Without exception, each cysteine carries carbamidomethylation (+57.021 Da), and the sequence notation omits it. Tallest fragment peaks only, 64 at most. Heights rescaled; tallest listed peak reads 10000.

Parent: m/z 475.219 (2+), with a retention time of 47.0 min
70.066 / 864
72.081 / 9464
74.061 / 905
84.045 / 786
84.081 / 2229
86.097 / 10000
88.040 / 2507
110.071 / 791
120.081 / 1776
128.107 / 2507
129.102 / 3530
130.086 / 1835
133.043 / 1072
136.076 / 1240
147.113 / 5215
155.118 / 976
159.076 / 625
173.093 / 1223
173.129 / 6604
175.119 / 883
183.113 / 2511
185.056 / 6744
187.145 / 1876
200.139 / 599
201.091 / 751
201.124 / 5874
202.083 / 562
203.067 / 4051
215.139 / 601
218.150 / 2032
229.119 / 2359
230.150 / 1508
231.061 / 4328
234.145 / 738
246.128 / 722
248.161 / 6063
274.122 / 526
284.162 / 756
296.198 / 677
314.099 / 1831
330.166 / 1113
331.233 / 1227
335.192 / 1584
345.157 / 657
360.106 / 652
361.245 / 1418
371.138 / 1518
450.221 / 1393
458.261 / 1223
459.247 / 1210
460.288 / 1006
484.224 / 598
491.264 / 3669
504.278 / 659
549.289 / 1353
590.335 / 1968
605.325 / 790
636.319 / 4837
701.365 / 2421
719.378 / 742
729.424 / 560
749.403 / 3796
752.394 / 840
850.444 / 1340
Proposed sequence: DDT[Formyl]VCLAK
Estimated probability: 0.90
Calculated monoisotopic mass: 948.4222 Da; Explained intensity: 50%; Backbone bonds with an ion: 6 of 7; Residues whose order the peaks leave open: none
Annotated peaks: 86.097 -> immonium L/I; 72.081 -> immonium V; 201.124 -> y2-NH3; 147.113 -> y1; 231.061 -> b2; 203.067 -> a2; 491.264 -> y4; 129.102 -> y1-H2O; 88.040 -> a1; 701.365 -> y6-H2O; 229.119 -> internal T[Formyl]V; 84.081 -> immonium K-NH3; 218.150 -> y2; 590.335 -> y5; 130.086 -> y1-NH3; 331.233 -> y3; 133.043 -> immonium C(cam); 719.378 -> y6; 246.128 -> internal CL-CO; 345.157 -> internal CLA; 360.106 -> b3; 200.139 -> y2-H2O; 274.122 -> internal CL

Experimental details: Species of origin: Homo sapiens. Sample details: material: wound fluid; clinical group: fingertip amputation wound; treatment: silicone finger cap. Proteolysis was carried out with trypsin. Source instrument: Q Exactive HF.